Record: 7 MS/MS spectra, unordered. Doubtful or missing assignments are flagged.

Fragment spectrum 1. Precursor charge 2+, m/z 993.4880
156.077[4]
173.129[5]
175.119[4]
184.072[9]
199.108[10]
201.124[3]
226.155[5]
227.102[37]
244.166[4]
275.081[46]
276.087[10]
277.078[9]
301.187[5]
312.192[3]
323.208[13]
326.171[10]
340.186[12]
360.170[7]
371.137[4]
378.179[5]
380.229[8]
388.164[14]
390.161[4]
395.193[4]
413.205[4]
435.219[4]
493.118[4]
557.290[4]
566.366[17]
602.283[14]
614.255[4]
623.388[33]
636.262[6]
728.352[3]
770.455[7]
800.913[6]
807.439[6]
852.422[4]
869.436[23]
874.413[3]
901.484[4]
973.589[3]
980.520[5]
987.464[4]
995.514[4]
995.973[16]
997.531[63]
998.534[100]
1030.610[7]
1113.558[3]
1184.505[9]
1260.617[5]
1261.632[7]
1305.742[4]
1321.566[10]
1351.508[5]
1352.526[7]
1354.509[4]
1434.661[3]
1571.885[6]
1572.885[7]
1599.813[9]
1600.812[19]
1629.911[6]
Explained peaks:
997.531: y8
275.081: b2 +(+57.02)-C(+57.02)G
388.164: b3 +L
614.255: b5 +PE
874.413: b7 +IF
360.170: a3
340.186: LPE internal
602.283: PEIFD internal
Best match: (+57.02)-C(+57.02)GLPEIFDPPEELERK
Conf.: less likely

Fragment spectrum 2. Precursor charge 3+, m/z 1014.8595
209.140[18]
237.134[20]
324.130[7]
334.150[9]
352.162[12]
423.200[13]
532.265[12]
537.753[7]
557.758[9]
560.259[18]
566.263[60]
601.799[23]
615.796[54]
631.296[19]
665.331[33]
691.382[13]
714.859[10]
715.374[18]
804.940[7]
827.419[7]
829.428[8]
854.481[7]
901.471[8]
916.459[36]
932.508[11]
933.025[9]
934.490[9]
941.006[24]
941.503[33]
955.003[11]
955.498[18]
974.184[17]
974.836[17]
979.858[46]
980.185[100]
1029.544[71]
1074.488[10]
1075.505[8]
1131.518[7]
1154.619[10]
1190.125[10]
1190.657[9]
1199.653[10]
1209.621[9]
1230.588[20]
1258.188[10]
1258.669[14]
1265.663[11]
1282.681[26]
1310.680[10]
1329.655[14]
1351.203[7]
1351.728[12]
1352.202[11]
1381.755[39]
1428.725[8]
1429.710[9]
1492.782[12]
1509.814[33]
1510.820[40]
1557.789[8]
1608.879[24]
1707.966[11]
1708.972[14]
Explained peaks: -
Best match: no confident match

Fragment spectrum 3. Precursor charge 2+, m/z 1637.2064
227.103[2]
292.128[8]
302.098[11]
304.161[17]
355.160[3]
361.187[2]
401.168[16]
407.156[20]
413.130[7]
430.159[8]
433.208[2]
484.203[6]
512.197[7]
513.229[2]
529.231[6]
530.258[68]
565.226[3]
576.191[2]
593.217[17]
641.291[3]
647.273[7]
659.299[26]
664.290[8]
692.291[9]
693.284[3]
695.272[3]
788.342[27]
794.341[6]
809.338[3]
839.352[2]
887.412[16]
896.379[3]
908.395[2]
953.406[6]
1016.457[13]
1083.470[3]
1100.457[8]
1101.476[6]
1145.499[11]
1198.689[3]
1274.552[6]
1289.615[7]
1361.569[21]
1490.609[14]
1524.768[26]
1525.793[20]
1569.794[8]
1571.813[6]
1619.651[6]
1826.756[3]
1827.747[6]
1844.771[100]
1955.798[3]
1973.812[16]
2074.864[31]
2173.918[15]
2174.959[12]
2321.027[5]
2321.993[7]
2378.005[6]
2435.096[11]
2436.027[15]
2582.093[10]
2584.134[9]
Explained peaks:
304.161: y2 +ER
433.208: y3 +E
530.258: y4 +P
659.299: y5 +E
788.342: y6 +E
887.412: y7 +V
1016.457: y8 +E
1145.499: y9 +E
1274.552: y10 +E
1361.569: y11 +S
1490.609: y12 +E
1619.651: y13 +E
1844.771: y15 +PQ
1973.812: y16 +E
2074.864: y17 +T
2173.918: y18 +V
2321.027: y19 +F
2378.005: y20 +G
2582.093: y22 +FG
292.128: b2 +YQ
407.156: b3 +D
593.217: b4 +E(+57.02)
692.291: b5 +V
839.352: b6 +F
896.379: b7 +G
953.406: b8 +G
1100.457: b9 +F
513.229: y4-NH3
641.291: y5-H2O
1826.756: y15-H2O
1827.747: y15-NH3
1955.798: y16-H2O
576.191: b4-NH3
565.226: a4
664.290: a5
227.103: EP internal
302.098: DE(+57.02) internal
355.160: EPQ internal
361.187: VFGG internal
401.168: DE(+57.02)V internal
430.159: QDE(+57.02) internal
484.203: EPQE internal
Best match: YQDE(+57.02)VFGGFVTEPQEESEEEVEEPEER
Conf.: more likely than not

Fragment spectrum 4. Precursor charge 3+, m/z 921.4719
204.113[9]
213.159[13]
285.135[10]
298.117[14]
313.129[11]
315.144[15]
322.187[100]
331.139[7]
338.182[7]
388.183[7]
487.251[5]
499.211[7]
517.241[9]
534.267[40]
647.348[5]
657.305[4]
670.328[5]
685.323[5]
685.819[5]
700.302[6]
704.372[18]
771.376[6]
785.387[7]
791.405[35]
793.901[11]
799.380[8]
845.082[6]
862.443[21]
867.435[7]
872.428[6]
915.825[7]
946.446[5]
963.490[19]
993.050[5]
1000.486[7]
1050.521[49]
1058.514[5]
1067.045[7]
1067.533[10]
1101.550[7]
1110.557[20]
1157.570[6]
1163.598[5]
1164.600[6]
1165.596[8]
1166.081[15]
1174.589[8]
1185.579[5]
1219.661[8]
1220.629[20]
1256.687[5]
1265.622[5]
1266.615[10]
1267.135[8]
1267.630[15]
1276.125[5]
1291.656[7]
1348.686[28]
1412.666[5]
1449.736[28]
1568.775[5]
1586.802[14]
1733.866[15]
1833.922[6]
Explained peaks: -
Best match: unassigned

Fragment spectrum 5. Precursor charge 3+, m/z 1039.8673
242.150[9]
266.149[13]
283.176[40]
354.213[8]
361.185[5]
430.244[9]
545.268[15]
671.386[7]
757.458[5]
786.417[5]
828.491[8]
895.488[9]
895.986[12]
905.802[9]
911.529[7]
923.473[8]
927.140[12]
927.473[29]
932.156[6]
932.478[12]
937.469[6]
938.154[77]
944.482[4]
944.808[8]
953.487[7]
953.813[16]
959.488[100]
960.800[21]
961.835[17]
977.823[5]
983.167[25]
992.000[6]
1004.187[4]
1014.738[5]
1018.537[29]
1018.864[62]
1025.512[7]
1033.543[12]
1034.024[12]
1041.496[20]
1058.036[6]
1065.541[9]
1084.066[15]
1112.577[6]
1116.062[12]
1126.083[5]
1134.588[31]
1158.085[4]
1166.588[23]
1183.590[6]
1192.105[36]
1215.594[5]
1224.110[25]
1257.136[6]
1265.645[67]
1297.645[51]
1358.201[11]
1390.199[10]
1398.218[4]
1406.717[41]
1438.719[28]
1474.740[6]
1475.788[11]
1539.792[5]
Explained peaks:
757.458: y6
828.491: y7 +A
1112.577: y9 +HM(+15.99)
1539.792: y13
927.473: y16(2+) +SAR
992.000: y17(2+) +E
1065.541: y18(2+) +F
1116.062: y19(2+) +T
1166.588: y20(2+) +T
1224.110: y21(2+) +D
1297.645: y22(2+) +F
1390.199: y23(2+) +K(+57.02)
1438.719: y24(2+) +P
959.488: y24(3+)
983.167: y25(3+) +A
242.150: b3 +GLA
671.386: b6 +PK(+57.02)F
786.417: b7 +D
911.529: y8-CH4SO
1475.788: y13-CH4SO
895.488: y16-CH4SO(2+)
1033.543: y18-CH4SO(2+)
1084.066: y19-CH4SO(2+)
1134.588: y20-CH4SO(2+)
1158.085: y20-NH3(2+)
1192.105: y21-CH4SO(2+)
1215.594: y21-NH3(2+)
1358.201: y23-CH4SO(2+)
1406.717: y24-CH4SO(2+)
1018.537: prec-CH4SO(3+)
354.213: APK(+57.02) internal
430.244: PK(+57.02)F internal
545.268: PK(+57.02)FD internal
895.986: y16-CH4SO(2+) iso1
1018.864: prec-CH4SO(3+) iso1
Best match: GLAPK(+57.02)FDTTFESARPTQTHM(+15.99)ALVQLER
Conf.: highly likely
Calculated monoisotopic mass: 3116.5713 Da; Precursor error: +2.8 ppm; Intensity explained: 62%; Protein match: NAD-dependent protein deacylase sirtuin-6 (SIRT6, Q8N6T7); Order taken from the database: G1-L2, S12-R14, P15-T18, H19-M20, L22-R27

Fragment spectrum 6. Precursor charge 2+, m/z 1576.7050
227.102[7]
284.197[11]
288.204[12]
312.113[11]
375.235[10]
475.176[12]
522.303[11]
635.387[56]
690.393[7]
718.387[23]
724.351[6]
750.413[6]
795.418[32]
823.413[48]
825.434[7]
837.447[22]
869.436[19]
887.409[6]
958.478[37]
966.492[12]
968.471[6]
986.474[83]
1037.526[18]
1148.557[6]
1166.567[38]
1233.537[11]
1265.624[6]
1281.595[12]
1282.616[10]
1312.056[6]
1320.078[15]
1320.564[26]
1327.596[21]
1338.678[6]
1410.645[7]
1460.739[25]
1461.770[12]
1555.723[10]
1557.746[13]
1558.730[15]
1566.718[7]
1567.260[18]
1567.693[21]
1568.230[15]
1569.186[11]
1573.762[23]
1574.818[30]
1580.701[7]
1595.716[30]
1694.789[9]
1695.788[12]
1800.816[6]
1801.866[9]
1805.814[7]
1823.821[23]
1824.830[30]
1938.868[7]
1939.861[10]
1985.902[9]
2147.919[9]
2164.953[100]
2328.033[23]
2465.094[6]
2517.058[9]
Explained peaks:
288.204: y2 +IR
375.235: y3 +S
522.303: y4 +F
635.387: y5 +I
750.413: y6 +D
837.447: y7 +S
966.492: y8 +E
1037.526: y9 +A
1166.567: y10 +E
1281.595: y11 +D
1410.645: y12 +E
1595.716: y14 +GQ
1694.789: y15 +V
1823.821: y16 +E
1938.868: y17 +D
2164.953: y19 +PE
2328.033: y20 +Y
284.197: b3 +ALV
1148.557: y10-H2O
1805.814: y16-H2O
2147.919: y19-NH3
1312.056: y22-H2O(2+)
1567.693: prec-H2O(2+)
227.102: PE internal
1695.788: y15 iso1
1824.830: y16 iso1
1939.861: y17 iso1
Best match: ALVLDC(+57.02)H(+15.99)YPEDEVGQEDEAESDIFSIR
Conf.: more likely than not

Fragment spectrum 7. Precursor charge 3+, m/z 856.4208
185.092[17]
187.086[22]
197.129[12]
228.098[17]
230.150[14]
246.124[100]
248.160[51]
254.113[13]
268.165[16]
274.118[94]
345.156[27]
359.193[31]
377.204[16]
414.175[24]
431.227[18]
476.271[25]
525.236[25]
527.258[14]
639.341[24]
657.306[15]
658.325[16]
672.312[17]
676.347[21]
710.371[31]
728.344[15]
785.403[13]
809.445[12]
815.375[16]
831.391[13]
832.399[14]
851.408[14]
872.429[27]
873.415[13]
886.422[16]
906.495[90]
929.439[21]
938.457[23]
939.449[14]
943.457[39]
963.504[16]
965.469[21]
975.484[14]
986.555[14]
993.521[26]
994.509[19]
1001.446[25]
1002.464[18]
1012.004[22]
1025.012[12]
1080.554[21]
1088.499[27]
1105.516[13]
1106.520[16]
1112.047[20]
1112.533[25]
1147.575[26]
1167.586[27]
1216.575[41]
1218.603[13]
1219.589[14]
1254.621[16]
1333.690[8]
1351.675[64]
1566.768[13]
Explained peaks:
248.160: y2 +TK
377.204: y3 +E
476.271: y4 +V
639.341: y5 +Y
710.371: y6 +A
809.445: y7 +V
906.495: y8 +P
993.521: y9 +S
1080.554: y10 +S
1167.586: y11 +S
1254.621: y12 +S
1351.675: y13 +P
676.347: y13(2+)
938.457: y17(2+)
1012.004: y18(2+) +F
1112.047: y20(2+) +SL
1147.575: y21(2+) +A
274.118: b2 +SW
345.156: b3 +A
886.422: b7
1001.446: b8 +D
1216.575: b10 +SK
831.391: b15(2+)
929.439: b17(2+) +PV
230.150: y2-H2O
359.193: y3-H2O
832.399: y16-H2O(2+)
414.175: b4-H2O
527.258: b5-H2O
246.124: a2
185.092: PS internal
197.129: PV internal
268.165: PVA internal
431.227: PVAY internal
Best match: SWASLFH(+57.02)DSKPSSSSPVAYVETK
Conf.: more likely than not
Also possible: SWASLFHD(+57.02)SKPSSSSPVAYVETK [less likely]
These differ only in where the modification sits.
Protein match: Ubiquitin carboxyl-terminal hydrolase 10 (USP10, Q14694)

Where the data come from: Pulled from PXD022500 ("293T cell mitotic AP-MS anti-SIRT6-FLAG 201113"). Sample source (organism): Homo sapiens. The study asks how SIRT6 and the anaphase-promoting complex (APC/C) regulate each other during mitosis. HEK293T cells stably expressing FLAG-tagged SIRT6 or an empty vector were arrested in mitosis with paclitaxel, and anti-FLAG immunoprecipitates were analysed by affinity purification mass spectrometry to find SIRT6 interaction partners. Paclitaxel-arrested 293T cells lysed, anti-FLAG immunoprecipitation, SDS-PAGE, in-gel tryptic digestion; nano-LC C18 120 min gradient, Q Exactive HF-X DDA, ion trap CID MS/MS; Sequest HT/Proteome Discoverer and SAINT scoring. Conditions of this sample: strain: HEK293T; material: cells; treatment: paclitaxel (mitotic arrest); time: mitosis; medium: DMEM with 10% fetal bovine serum; extract: anti-FLAG immunoprecipitation, in-gel digest. The peptides come from proteins digested with trypsin. Fragmentation | HCD.